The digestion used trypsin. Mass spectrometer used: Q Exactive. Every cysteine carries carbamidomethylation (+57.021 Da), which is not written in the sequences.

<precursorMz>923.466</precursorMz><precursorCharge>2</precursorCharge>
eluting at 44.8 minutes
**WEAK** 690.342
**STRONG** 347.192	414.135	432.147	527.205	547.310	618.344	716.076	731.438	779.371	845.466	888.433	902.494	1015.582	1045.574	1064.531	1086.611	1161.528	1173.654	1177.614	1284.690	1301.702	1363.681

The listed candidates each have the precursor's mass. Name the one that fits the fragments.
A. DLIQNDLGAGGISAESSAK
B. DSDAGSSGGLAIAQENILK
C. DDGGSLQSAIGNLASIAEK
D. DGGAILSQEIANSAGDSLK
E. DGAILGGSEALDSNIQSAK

Result: C, DDGGSLQSAIGNLASIAEK. How many b and y ions does each candidate match? 0 for A, 0 for B, 10 for C, 0 for D and 0 for E.

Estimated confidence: near certain, 99%
Identified fragments:
347.19,y3
527.21,b6-H2O
547.31,y5
618.34,y6
731.44,y7
845.47,y8
902.49,y9
1015.58,y10
1086.61,y11
1173.65,y12
1284.69,y13-NH3
1301.70,y13